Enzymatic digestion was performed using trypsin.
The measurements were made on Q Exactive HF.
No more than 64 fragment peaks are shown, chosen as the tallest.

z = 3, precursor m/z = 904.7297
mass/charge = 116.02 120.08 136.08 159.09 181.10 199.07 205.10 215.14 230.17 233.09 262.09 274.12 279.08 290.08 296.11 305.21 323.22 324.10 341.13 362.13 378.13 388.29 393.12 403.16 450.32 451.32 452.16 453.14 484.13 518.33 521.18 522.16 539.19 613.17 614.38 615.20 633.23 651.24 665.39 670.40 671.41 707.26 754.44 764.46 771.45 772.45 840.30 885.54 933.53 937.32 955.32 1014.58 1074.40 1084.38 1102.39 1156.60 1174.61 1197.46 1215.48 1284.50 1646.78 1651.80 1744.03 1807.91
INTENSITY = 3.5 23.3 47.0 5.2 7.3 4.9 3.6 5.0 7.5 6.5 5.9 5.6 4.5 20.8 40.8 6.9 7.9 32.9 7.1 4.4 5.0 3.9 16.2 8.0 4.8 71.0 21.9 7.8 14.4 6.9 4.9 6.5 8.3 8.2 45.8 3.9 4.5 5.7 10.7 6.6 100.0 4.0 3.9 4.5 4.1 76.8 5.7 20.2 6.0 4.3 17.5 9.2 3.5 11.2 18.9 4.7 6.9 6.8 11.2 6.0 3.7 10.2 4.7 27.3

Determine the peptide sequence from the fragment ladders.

Precursor m/z 904.7297 at 3+ works out to 2711.167 Da neutral mass.

For the y series, read from the C-terminus and start from water plus a proton (19.018):
y1 451.32: +432.30 = K(+304.21)
y2 614.38: +163.06 = Y
y3 671.41: +57.03 = G
y4 772.45: +101.04 = T
y5 885.54: +113.09 = L/I
y6 1014.58: +129.04 = E
y7 1174.61: +160.03 = C(+57.02)
From the final y ion to the whole peptide (MH+): 1537.56 = residues not identified by this step

From a start of one proton (1.007), the b ions read from the N-terminal end:
b2 324.10: +323.09 = a gap that may be C(+57.02) + Y (this step gives no order)
b3 452.16: +128.06 = Q
b4 539.19: +87.03 = S
b6 840.30: +301.11 = a gap that may be D + W (this step gives no order)
b7 955.32: +115.02 = D
b8 1102.39: +147.07 = F
b9 1215.48: +113.09 = L/I

Joining the ladders at b 1215.48 and y 1174.61: 323.09 = a gap that may be C(+57.02) + Y (this step gives no order)

Result: <gap 323.09>QS<gap 301.11>DFL<gap 323.09>C[+57.0215]ELTGYK[+304.2071], incomplete where a mass is shown. Read L as L or I.

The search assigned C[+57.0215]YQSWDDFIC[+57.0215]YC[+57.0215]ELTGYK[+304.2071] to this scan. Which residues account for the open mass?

323.09 Da is C[+57.0215]Y, whose residues add up to 323.094.
301.11 Da is WD, whose residues add up to 301.106.
323.09 Da is C[+57.0215]Y, whose residues add up to 323.094.
The peptide's calculated mass is 2711.167 Da.

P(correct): 99%
Peaks accounted for: y3 (671.41); y4 (772.45); y1 (451.32); immonium Y (136.08); y2 (614.38); a2 (296.11); b2 (324.10); immonium F (120.08); b3 (452.16); internal-C[+57.0215]E (290.08); y5 (885.54); b8 (1102.39); b7 (955.32); internal-C[+57.0215]YC[+57.0215] (484.13); b9 (1215.48); b8-18 (1084.38); y6 (1014.58); b4 (539.19); internal-C[+57.0215]YC[+57.0215]E (613.17); internal-C[+57.0215]EL (403.16); internal-YC[+57.0215]E (453.14); y7 (1174.61); tag ion (305.21); b9-18 (1197.46); b4-17 (522.16); internal-C[+57.0215]E-28 (262.09); b6 (840.30); internal-IC[+57.0215] (274.12); immonium W (159.09); internal-DDF (378.13); internal-LT (215.14); b4-18 (521.18); y7-18 (1156.60); b7-18 (937.32); b5-18 (707.26); y4-18 (754.44); a8 (1074.40)